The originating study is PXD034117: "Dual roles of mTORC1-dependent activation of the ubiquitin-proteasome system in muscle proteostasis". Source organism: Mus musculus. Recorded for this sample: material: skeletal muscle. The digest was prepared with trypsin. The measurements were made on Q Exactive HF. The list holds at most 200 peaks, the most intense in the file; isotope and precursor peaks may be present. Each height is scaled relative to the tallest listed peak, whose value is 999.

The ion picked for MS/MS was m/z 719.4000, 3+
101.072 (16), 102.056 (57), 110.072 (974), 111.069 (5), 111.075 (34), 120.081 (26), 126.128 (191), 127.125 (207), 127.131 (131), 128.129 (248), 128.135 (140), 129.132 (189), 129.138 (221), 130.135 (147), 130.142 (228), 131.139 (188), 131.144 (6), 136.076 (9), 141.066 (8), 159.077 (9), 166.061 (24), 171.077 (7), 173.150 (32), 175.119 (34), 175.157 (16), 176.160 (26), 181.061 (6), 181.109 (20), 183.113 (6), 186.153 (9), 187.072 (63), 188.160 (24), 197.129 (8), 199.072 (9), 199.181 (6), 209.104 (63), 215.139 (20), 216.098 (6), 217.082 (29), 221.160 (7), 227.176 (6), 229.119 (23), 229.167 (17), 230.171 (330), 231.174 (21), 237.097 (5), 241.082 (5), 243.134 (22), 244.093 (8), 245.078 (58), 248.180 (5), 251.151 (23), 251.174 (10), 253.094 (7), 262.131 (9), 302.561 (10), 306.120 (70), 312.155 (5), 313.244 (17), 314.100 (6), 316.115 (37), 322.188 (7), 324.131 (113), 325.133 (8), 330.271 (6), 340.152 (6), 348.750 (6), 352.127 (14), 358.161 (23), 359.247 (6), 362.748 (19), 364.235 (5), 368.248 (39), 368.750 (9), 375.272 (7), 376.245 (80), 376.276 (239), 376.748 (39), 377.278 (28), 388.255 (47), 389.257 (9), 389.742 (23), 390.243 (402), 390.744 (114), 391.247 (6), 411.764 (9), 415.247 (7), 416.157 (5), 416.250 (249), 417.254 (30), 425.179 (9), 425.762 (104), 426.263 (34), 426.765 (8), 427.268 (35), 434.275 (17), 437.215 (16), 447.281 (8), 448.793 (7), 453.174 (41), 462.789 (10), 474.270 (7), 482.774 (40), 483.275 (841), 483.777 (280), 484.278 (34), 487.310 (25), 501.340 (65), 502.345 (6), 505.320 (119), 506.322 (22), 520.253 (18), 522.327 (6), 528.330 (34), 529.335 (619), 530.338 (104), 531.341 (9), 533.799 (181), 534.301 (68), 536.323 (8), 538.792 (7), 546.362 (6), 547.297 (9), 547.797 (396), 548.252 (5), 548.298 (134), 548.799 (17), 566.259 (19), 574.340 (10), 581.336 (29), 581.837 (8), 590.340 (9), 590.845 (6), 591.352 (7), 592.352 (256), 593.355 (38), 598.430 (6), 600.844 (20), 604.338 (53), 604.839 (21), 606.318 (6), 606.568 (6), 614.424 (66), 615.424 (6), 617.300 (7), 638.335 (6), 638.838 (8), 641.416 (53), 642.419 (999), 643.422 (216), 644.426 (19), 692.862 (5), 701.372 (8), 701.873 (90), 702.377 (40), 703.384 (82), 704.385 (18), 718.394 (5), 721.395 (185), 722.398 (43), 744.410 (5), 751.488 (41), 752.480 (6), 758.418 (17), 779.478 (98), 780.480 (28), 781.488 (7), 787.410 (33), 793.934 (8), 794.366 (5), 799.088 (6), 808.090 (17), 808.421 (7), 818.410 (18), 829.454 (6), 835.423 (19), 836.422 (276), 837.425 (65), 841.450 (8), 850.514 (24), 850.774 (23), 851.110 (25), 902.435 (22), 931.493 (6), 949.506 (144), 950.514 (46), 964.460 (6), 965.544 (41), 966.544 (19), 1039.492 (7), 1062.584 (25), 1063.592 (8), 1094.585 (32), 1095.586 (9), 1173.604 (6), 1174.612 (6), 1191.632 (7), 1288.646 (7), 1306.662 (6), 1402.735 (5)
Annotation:
ion	m/z
immonium E	102.06
immonium H	110.07
immonium H 13C	111.08
reporter	126.13
reporter	127.13
reporter	127.13
reporter	128.13
reporter	128.14
reporter	129.13
reporter	129.14
reporter	130.14
reporter	130.14
reporter	131.14
reporter	131.14
int(AD-CO)	159.08
int(HA-CO)	181.11
int(AD)	187.07
int(ES-H2O)	199.07
int(II-CO)	199.18
int(HA)	209.10
int(EL-CO)	215.14
int(ES)	217.08
int(II)	227.18
int(LD)	229.12
tag ion	230.17
tag ion 13C	231.17
int(EL)	243.13
int(DE)	245.08
int(IH)	251.15
int(ADE)	316.12
int(IHA)	322.19
int(HAD)	324.13
int(HAD) 13C	325.13
int(DEL-H2O)	340.15
int(DEL)	358.16
y1-NH3	359.25
int(IIH)	364.24
y1	376.28
y1 13C	377.28
a1	388.26
a1 13C	389.26
b4 2+	390.24
b4 2+ 13C	390.74
b4 2+ 13C2	391.25
b1	416.25
b1 13C	417.25
b5 2+	425.76
b5 2+ 13C	426.26
b5 2+ 13C2	426.77
int(IHAD)	437.22
int(HADE)	453.17
b6-H2O 2+	474.27
b6 2+	483.28
b6 2+ 13C	483.78
b6 2+ 13C2	484.28
y2-H2O	487.31
a2	501.34
a2 13C	502.35
y2	505.32
y2 13C	506.32
b2	529.34
b2 13C	530.34
b2 13C2	531.34
b7-H2O 2+	538.79
b7 2+	547.80
b7 2+ 13C	548.30
b7 2+ 13C2	548.80
y3-H2O	574.34
y3	592.35
y3 13C	593.36
b8 2+	604.34
b8 2+ 13C	604.84
a3	614.42
a3 13C	615.42
b3	642.42
b3 13C	643.42
b3 13C2	644.43
y4-H2O	703.38
y4-H2O 13C	704.39
y4	721.40
y4 13C	722.40
a4	751.49
b4	779.48
b4 13C	780.48
b4 13C2	781.49
y5-H2O	818.41
y5	836.42
y5 13C	837.43
b5	850.51
y6-H2O	931.49
y6	949.51
y6 13C	950.51
b6	965.54
b6 13C	966.54
y7	1062.58
y7 13C	1063.59
b7	1094.59
b7 13C	1095.59
y8-NH3	1174.61
y8	1191.63
y9-H2O	1288.65
y9	1306.66
Possible peptides:
- [TMT6plex]-WIIHADELLDESEK[TMT6plex] 90%
Modified residues: a TMT 6/10/11-plex tag on the N-terminus and a TMT 6/10/11-plex tag on K14; Elemental formula: C92[13C]8H156N20[15N]2O30; Bonds covered: 13 of 13; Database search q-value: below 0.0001; From protein: Dystrophin (Dmd, P11531); Residues: 1696-1709; Neutral mass: 2155.178 Da; Order not shown by the fragments: none